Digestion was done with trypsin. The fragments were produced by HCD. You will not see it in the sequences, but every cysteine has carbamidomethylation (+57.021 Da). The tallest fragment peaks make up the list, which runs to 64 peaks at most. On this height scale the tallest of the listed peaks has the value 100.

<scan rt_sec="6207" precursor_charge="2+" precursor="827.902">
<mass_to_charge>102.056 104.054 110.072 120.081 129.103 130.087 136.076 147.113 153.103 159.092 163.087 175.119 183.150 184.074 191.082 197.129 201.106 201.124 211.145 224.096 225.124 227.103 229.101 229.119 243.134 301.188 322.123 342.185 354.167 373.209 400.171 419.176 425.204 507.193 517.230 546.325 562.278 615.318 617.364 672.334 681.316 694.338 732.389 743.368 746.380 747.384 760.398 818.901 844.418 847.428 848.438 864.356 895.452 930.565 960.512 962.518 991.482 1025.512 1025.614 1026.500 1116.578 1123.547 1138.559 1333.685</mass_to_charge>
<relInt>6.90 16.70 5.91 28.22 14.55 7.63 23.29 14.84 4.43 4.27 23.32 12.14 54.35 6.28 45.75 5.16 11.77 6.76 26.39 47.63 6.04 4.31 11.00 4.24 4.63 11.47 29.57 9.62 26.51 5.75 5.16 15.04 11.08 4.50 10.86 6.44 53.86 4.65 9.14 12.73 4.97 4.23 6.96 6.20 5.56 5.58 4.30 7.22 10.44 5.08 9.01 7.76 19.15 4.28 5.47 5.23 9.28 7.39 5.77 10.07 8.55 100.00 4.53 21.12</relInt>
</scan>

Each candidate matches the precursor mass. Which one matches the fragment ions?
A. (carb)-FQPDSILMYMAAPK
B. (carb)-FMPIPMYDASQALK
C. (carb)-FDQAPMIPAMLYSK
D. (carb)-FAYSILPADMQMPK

Choose B, (carb)-FMPIPMYDASQALK.

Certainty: 0.99
What each peak is: imm(M) (104.054); imm(F) (120.081); y1-H2O (129.103); y1-NH3 (130.087); imm(Y) (136.076); y1 (147.113); a1 (163.087); int. PI-CO (183.150); b1 (191.082); int. MP-CO (201.106); int. PI (211.145); int. MP (229.101); b2 (322.123); int. MPI (342.185); b3 (419.176); int. PMYD (507.193); y5 (546.325); y10^2+ (562.278); y6 (617.364); y7 (732.389); p-H2O^2+ (818.901); y8 (895.452); y9 (1026.500); y10 (1123.547); y12 (1333.685)